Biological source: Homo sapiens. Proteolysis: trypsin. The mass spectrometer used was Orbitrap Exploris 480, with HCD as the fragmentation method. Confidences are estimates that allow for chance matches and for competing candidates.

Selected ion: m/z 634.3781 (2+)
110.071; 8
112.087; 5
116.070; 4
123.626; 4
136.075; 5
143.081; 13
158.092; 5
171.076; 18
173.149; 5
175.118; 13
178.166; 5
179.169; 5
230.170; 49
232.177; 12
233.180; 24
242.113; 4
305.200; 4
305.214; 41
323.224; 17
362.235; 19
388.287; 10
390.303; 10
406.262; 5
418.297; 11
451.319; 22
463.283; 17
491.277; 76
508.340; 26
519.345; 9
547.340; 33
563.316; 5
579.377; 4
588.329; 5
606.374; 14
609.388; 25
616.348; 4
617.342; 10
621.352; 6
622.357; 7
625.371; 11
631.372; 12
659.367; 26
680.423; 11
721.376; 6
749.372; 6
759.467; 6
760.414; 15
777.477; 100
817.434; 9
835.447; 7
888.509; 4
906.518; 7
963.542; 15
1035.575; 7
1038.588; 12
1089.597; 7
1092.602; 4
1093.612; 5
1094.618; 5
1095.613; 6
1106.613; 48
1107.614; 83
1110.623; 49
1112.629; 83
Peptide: [TMTpro]-GEPATGK[TMTpro]
Estimated confidence: near certain
Alternative assignments: -
Chemical formula: C43[13C]14H96N10[15N]4O17; Intensity explained: 39%; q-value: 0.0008; Protein match: Vesicle-fusing ATPase (NSF, P46459); Position in protein: 162-168; Protein's organism: Homo sapiens; Neutral mass: 1266.742 Da; Residues whose order the peaks leave open: none
Fragment ions: [(305.214, "cleaved tag"), (362.235, "b1"), (451.319, "y1"), (463.283, "a2"), (491.277, "b2"), (508.340, "y2"), (588.329, "b3"), (609.388, "y3"), (625.371, "parent-H2O^2"), (631.372, "a4"), (659.367, "b4"), (680.423, "y4"), (759.467, "y5-H2O"), (760.414, "b5"), (777.477, "y5"), (817.434, "b6"), (888.509, "y6-H2O"), (906.518, "y6")]